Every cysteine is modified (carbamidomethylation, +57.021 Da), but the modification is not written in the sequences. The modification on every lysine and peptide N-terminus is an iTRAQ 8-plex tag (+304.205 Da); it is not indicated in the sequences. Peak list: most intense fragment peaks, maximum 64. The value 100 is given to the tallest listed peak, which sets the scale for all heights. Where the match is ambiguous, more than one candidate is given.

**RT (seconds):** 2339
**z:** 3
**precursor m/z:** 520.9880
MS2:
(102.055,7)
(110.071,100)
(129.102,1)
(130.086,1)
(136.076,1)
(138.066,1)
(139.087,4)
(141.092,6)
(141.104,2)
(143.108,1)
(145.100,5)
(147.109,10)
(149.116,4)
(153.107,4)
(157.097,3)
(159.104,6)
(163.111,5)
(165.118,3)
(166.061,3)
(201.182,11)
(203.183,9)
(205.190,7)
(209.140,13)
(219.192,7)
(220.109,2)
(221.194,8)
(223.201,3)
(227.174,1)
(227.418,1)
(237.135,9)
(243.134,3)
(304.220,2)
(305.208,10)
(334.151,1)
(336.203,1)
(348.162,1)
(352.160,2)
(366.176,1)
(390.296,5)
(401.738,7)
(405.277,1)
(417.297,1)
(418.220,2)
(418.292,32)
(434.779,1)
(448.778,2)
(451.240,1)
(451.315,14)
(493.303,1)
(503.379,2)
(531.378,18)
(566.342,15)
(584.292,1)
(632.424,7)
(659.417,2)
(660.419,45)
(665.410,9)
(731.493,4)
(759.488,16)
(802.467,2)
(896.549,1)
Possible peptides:
#1 ILEVHVDK: very strong, 99%
PTMs: only the fixed ones; Elemental formula: C57[13C]14H121N17[15N]2O19; Intensity explained: 71%; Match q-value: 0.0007; Measured neutral mass: 1559.942 Da; Stretches of unproven order: none
Assignments:
ion	m/z
y(1)	451.32
y(2)	566.34
y(3)	665.41
y(4)	802.47
y(4)++	401.74
b(1)	418.29
b(2)	531.38
b(3)	660.42
b(4)	759.49
b(5)	896.55
b(5)++	448.78
a(1)	390.30
a(2)	503.38
a(3)	632.42
a(4)	731.49
int VH-CO	209.14
int VH	237.14
int LE	243.13
int VHV	336.20
int EVH-H2O	348.16
int HVD	352.16
int EVH	366.18
immonium E	102.06
immonium H	110.07

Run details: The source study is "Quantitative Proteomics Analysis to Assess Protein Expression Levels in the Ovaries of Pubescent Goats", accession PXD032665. Sample from Capra hircus. Sample conditions: strain: Anhui white goat; material: ovary; itraq mix: prepubertal and pubertal ovaries. The peptides result from digestion with trypsin. Mass spectrometer: Q Exactive HF.